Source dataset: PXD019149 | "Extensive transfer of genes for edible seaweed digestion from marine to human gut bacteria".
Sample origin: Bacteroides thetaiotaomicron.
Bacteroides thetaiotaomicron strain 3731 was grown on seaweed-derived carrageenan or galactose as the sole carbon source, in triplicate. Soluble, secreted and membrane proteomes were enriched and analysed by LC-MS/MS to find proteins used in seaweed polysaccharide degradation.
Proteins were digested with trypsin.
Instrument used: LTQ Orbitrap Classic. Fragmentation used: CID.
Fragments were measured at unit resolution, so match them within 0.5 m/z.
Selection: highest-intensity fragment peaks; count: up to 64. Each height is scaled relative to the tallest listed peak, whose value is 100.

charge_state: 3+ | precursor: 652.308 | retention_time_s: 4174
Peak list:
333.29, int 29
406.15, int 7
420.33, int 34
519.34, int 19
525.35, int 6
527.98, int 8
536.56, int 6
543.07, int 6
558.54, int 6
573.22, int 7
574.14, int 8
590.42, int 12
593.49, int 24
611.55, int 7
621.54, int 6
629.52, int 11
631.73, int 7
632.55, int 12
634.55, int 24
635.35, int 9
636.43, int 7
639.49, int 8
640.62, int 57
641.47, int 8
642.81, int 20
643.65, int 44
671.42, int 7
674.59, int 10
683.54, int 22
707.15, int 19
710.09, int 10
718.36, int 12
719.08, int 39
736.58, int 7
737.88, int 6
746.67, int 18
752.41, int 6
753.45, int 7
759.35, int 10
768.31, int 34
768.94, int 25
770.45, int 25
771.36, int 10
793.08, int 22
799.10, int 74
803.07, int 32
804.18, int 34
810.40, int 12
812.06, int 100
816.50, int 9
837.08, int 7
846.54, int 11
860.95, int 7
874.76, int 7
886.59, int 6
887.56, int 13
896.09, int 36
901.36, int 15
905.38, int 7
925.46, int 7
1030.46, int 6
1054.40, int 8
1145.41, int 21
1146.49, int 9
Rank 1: EGDLQQVMEDYGAVSSVK, probability 99%
PTMs: none; Chemical formula: C82H131N21O32S; Theoretical neutral mass: 1953.8990 Da; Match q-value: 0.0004; Protein's organism: Bacteroides thetaiotaomicron; Observed mass: 1953.902 Da; Stretches of unproven order: E1-Q5, Y11-G12, S16-K18
Peaks accounted for: 333.29 -> y3; 420.33 -> y4; 519.34 -> y5; 525.35 -> b5-H2O; 527.98 -> y10++; 543.07 -> b5; 590.42 -> y6; 593.49 -> y11++; 642.81 -> y12++; 671.42 -> b6; 674.59 -> b12-H2O++; 683.54 -> b12++; 707.15 -> y13++; 710.09 -> b13-H2O++; 719.08 -> b13++; 752.41 -> b7-H2O; 753.45 -> b7-NH3; 759.35 -> b14-H2O++; 768.31 -> b14++; 770.45 -> b7; 771.36 -> b7 isotope; 803.07 -> b15-H2O++; 810.40 -> y8; 812.06 -> b15++; 846.54 -> b16-H2O++; 896.09 -> b17-H2O++; 901.36 -> b8; 925.46 -> y9; 1030.46 -> b9; 1054.40 -> y10; 1145.41 -> b10; 1146.49 -> b10 isotope